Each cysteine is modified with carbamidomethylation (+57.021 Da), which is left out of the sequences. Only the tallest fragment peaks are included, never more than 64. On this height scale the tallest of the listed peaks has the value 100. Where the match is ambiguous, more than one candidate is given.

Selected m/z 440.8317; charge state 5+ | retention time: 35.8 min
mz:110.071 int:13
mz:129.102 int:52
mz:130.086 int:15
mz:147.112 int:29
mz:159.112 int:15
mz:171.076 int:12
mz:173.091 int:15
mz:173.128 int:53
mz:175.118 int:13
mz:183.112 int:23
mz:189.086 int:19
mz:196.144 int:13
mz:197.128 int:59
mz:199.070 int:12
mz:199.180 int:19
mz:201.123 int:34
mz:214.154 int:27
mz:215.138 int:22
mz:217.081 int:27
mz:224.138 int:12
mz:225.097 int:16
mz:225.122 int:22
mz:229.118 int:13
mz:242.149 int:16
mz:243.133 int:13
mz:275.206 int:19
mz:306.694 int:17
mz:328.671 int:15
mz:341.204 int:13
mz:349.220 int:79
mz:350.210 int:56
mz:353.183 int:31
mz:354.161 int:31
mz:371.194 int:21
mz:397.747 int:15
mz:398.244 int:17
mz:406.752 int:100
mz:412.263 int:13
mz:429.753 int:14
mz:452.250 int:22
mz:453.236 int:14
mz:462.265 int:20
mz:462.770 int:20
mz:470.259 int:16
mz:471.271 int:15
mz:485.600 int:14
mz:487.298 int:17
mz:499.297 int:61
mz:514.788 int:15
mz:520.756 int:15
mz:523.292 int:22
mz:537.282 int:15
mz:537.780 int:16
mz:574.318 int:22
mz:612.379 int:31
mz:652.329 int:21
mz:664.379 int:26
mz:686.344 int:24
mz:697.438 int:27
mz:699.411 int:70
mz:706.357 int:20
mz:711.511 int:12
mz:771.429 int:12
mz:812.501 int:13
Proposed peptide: QIEVAEKEMNSELSLSHKK (prob. 0.30); QIEVAEQKMN(+0.98)SELSLSHKK (prob. 0.25); QIEVAEQKMNSELSLSHKK isolated at M+1 (prob. 0.20); QIEVAEQ(+0.98)KMNSELSLSHKK (prob. 0.15)
Observed mass: 2199.122 Da
Annotated peaks for the first candidate: 147.11 = y1 | 275.21 = y2 | 412.26 = y3 | 499.30 = y4 | 612.38 = y5 | 306.69 = y5^2 | 699.41 = y6 | 350.21 = y6^2 | 812.50 = y7 | 406.75 = y7^2 | 471.27 = y8^2 | 514.79 = y9^2 | 242.15 = b2 | 371.19 = b3 | 470.26 = b4 | 129.10 = y1-H2O | 130.09 = y1-NH3 | 341.20 = y6-H2O^2 | 397.75 = y7-H2O^2 | 462.27 = y8-H2O^2 | 224.14 = b2-H2O | 225.12 = b2-NH3 | 353.18 = b3-H2O | 354.16 = b3-NH3 | 452.25 = b4-H2O | 453.24 = b4-NH3 | 652.33 = b6-H2O | 520.76 = b9-H2O^2 | 214.15 = a2 | 173.13 = int LS-CO | 183.11 = int LS-H2O | 189.09 = int SE-CO | 199.07 = int SE-H2O | 201.12 = int LS | 215.14 = int IE-CO | 217.08 = int SE | 225.10 = int SH | 229.12 = int EV | 243.13 = int IE | 110.07 = imm(H) | 462.77 = y8-H2O^2 isotope

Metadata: The origin of the sample is Homo sapiens. Enzyme: trypsin. Frag. method: HCD.